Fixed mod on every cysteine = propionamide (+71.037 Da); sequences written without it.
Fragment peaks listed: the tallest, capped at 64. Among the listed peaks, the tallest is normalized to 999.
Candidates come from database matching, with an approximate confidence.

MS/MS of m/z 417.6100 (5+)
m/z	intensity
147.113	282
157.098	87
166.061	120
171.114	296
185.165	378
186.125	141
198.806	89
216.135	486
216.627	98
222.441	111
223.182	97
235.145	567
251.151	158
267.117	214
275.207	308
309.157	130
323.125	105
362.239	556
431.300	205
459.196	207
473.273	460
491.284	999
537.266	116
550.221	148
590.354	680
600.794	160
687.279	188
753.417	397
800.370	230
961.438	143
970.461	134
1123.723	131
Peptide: AVIHYRDDETMYVESKK (high, 99%)
Mods: none
Precursor mass error: +4.4 ppm
From protein: Actin-related protein 2/3 complex subunit 2 (ARPC2, O15144)
Protein's organism: Homo sapiens
Precursor neutral mass: 2083.014 Da
Stretches of unproven order: A1-V2, I3-T10
Labelled peaks:
147.113	282	y1+
157.098	87	?
166.061	120	?
171.114	296	b2+
185.165	378	?
186.125	141	?
198.806	89	?
216.135	486	int. SK
216.627	98	?
222.441	111	?
223.182	97	?
235.145	567	?
251.151	158	int. IH
267.117	214	?
275.207	308	y2+
309.157	130	?
323.125	105	?
362.239	556	y3+
431.300	205	?
459.196	207	?
473.273	460	y4-H2O+
491.284	999	y4+
537.266	116	?
550.221	148	?
590.354	680	y5+
600.794	160	b10++
687.279	188	?
753.417	397	y6+
800.370	230	?
961.438	143	?
970.461	134	?
1123.723	131	?

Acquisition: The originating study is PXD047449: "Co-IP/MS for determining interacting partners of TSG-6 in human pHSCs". Source species: Homo sapiens. Sample conditions: material: primary hepatic stellate cells; treatment: vehicle (PBS); time: 2 h; extract: anti-His tag co-immunoprecipitation. Peptides were produced with trypsin as the protease. Instrument used: Orbitrap Fusion. Fragmentation used: HCD.